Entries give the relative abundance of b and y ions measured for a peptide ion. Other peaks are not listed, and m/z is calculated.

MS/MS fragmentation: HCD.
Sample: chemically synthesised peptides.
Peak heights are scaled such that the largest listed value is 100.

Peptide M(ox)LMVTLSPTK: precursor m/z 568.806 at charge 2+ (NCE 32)
147.11 13 y1
248.16 7 y2
261.13 41 b2
345.21 75 y3
392.17 53 b3
432.25 48 y4
491.24 2 b4
545.33 21 y5
592.28 2 b5
646.38 85 y6
745.45 100 y7
876.49 50 y8
989.57 7 y9

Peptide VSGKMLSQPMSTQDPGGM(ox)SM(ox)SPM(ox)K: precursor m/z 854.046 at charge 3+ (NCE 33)
147.11 10 y1
187.11 12 b2
294.15 8 y2
372.22 16 b4
391.20 43 y3
416.22 7 b8²⁺
464.75 13 b9²⁺
478.23 23 y4
503.26 23 b5
535.72 78 y10²⁺
573.79 5 b11²⁺
593.23 7 y11²⁺
616.35 34 b6
625.27 10 y5
703.38 17 b7
712.30 15 y6
822.89 4 b16²⁺
831.44 100 b8
916.36 9 y8
973.38 19 y9
1059.53 15 b10
1070.43 74 y10
1146.56 6 b11
1185.46 15 y11
1490.70 12 b14
1501.60 5 y14

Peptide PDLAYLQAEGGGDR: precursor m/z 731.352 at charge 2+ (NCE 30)
175.12 19 y1
213.09 100 b2
326.17 90 b3
347.17 2 y3
397.21 62 b4
404.19 4 y4
461.21 27 y5
560.27 33 b5
590.25 21 y6
625.31 3 y12²⁺
661.29 51 y7
673.36 12 b6
789.35 72 y8
801.41 7 b7
902.43 79 y9
1001.49 2 b9
1065.50 66 y10
1136.53 35 y11
1249.62 12 y12
1364.64 9 y13

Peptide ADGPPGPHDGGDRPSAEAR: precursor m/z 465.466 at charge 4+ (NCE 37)
175.12 17 y1
187.07 26 b2
244.09 3 b3
246.16 56 y2
315.66 3 y6²⁺
375.20 1 y3
393.71 13 y7²⁺
423.20 24 y12³⁺
446.24 3 y4
455.55 18 y13³⁺
474.56 19 y14³⁺
479.74 2 y9²⁺
506.91 43 y15³⁺
508.25 75 y10²⁺
533.27 5 y5
539.26 20 y16³⁺
558.26 3 y17³⁺
565.76 41 y11²⁺
596.61 1 y18³⁺
630.32 30 y6
634.29 25 y12²⁺
663.79 1 b14²⁺
682.82 33 y13²⁺
711.33 56 y14²⁺
742.83 1 b16²⁺
759.86 100 y15²⁺
786.42 7 y7
808.38 1 y16²⁺
1015.49 5 y10

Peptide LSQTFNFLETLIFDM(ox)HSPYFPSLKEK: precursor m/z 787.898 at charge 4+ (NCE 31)
147.11 30 y1
201.12 43 b2
351.21 30 y6²⁺
404.25 18 y3
430.23 13 b4
554.81 11 y9²⁺
691.34 31 b6
701.42 100 y6
740.37 27 y12²⁺
838.41 30 b7
871.42 67 y14²⁺
927.96 74 y15²⁺
984.50 38 y16²⁺
1035.02 50 y17²⁺
1099.55 39 y18²⁺
1108.60 43 y9
1156.09 22 y19²⁺
1195.64 13 y10

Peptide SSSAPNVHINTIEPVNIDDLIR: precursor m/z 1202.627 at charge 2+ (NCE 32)
175.07 5 b2
175.12 45 y1
333.14 6 b4
401.29 55 y3
516.31 62 y4
544.24 8 b6
631.34 16 y5
643.30 23 b7
780.36 81 b8
858.47 18 y7
881.48 11 y15²⁺
893.45 59 b9
957.54 6 y8
1007.49 22 b10
1036.56 9 y18²⁺
1054.59 100 y9
1183.63 49 y10
1221.62 12 b12
1296.72 22 y11
1350.66 29 b13
1397.76 16 y12
1511.81 68 y13
1624.89 31 y14
1761.95 19 y15

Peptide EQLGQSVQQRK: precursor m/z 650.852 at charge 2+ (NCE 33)
147.11 5 y1
258.11 85 b2
303.21 11 y2
371.19 11 b3
373.22 4 y6²⁺
431.27 16 y3
437.25 5 y7²⁺
465.76 29 y8²⁺
522.30 58 y9²⁺
556.27 2 b5
559.33 38 y4
586.33 12 y10²⁺
643.30 2 b6
658.40 22 y5
745.43 72 y6
873.49 24 y7
930.51 100 y8
1043.60 60 y9
1154.59 4 b10

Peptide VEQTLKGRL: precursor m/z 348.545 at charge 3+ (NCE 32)
132.10 2 y1
229.12 4 b2
237.16 6 y4²⁺
288.20 5 y2
293.71 7 y5²⁺
344.23 13 y6²⁺
345.22 74 y3
472.78 13 y8²⁺
473.32 100 y4
586.40 54 y5
687.45 84 y6
815.51 3 y7

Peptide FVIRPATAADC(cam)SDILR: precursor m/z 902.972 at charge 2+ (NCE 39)
175.12 100 y1
247.14 44 b2
288.20 15 y2
401.29 64 y3
516.31 32 y4
516.33 32 b4
763.38 63 y6
856.50 9 b8
878.40 10 y7
927.54 13 b9
949.44 9 y8
1042.57 63 b10
1121.53 11 y10
1289.62 65 y12
1289.63 65 b12
1404.66 61 b13

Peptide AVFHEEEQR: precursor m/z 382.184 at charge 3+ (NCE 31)
171.11 9 b2
175.12 13 y1
303.18 33 y2
414.19 100 y6²⁺
432.22 11 y3
487.72 18 y7²⁺
537.25 2 y8²⁺
561.26 33 y4
690.31 93 y5
827.36 17 y6
974.43 1 y7

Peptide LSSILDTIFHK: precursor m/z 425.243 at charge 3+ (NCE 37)
147.11 14 y1
201.12 37 b2
284.17 100 y2
288.16 10 b3
431.24 60 y3
544.32 15 y4
645.37 24 y5
760.40 46 y6
873.48 51 y7

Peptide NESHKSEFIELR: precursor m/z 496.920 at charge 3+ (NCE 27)
175.12 6 y1
244.09 22 b2
265.67 7 y4²⁺
288.20 34 y2
298.64 1 b5²⁺
331.12 2 b3
339.20 6 y5²⁺
342.16 1 b6²⁺
406.68 6 b7²⁺
417.25 53 y3
447.24 2 y7²⁺
468.18 2 b4
480.21 11 b8²⁺
511.29 12 y8²⁺
530.33 44 y4
536.76 3 b9²⁺
579.82 27 y9²⁺
596.28 3 b5
601.28 5 b10²⁺
623.33 100 y10²⁺
677.40 31 y5
683.31 2 b6
687.85 19 y11²⁺
806.44 7 y6
812.35 3 b7
893.47 21 y7
959.42 4 b8
1021.57 12 y8
1072.51 1 b9

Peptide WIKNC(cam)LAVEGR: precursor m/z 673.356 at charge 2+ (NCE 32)
175.12 10 y1
232.14 22 y2
300.17 12 b2
361.18 11 y3
460.25 13 y4
523.77 78 y9²⁺
531.29 22 y5
542.31 5 b4
580.32 18 y10²⁺
586.30 2 b10²⁺
644.37 20 y6
804.40 33 y7
918.45 100 y8
1046.54 70 y9
1159.63 8 y10
1171.59 2 b10

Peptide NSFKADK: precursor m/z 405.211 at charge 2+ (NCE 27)
147.11 42 y1
202.08 35 b2
262.14 16 y2
304.67 7 y5²⁺
333.18 61 y3
348.19 80 y6²⁺
349.15 12 b3
461.27 37 y4
548.28 5 b5
608.34 100 y5
663.31 22 b6
695.37 85 y6